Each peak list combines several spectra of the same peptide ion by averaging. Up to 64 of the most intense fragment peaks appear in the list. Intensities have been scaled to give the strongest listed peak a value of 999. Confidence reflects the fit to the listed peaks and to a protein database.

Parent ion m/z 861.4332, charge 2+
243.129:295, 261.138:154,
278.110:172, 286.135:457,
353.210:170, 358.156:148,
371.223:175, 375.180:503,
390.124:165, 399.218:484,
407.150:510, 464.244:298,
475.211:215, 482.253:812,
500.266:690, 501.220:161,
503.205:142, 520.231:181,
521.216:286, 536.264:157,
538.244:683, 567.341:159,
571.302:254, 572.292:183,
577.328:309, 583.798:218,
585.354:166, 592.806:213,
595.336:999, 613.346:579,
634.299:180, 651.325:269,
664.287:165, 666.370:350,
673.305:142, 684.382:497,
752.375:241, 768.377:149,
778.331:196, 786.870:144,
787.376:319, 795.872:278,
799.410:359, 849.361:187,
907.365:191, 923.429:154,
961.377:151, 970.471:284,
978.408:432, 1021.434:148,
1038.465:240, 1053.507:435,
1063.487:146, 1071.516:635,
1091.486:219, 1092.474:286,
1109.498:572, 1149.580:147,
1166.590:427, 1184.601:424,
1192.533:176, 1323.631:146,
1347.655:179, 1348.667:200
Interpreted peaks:
- 261.138: y2
- 375.180: y3
- 538.244: y4
- 651.325: y5
- 752.375: y6
- 923.429: y8
- 1038.465: y9
- 1109.498: y10
- 1323.631: y12
- 286.135: b3
- 399.218: b4
- 500.266: b5
- 613.346: b6
- 684.382: b7
- 799.410: b8
- 970.471: b10
- 1071.516: b11
- 1184.601: b12
- 1347.655: b13
- 243.129: y2-H2O
- 358.156: y3-NH3
- 520.231: y4-H2O
- 521.216: y4-NH3
- 634.299: y5-NH3
- 1021.434: y9-NH3
- 1091.486: y10-H2O
- 1092.474: y10-NH3
- 482.253: b5-H2O
- 595.336: b6-H2O
- 666.370: b7-H2O
- 1053.507: b11-H2O
- 1166.590: b12-H2O
- 371.223: a4
- 585.354: a6
- 278.110: internal YN
- 407.150: internal YNE
- 1348.667: b13 13C
Proposed sequence: EGVITIADGNTLYNEL (confidence 99%)
Formula: C75H120N18O28 | Calculated monoisotopic mass: 1720.8519 Da | Order not fixed by the main ion series: E1-V3, G9-N10, E15-L16

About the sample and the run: Sample species: Zea mays. The spectra were recorded with CID fragmentation.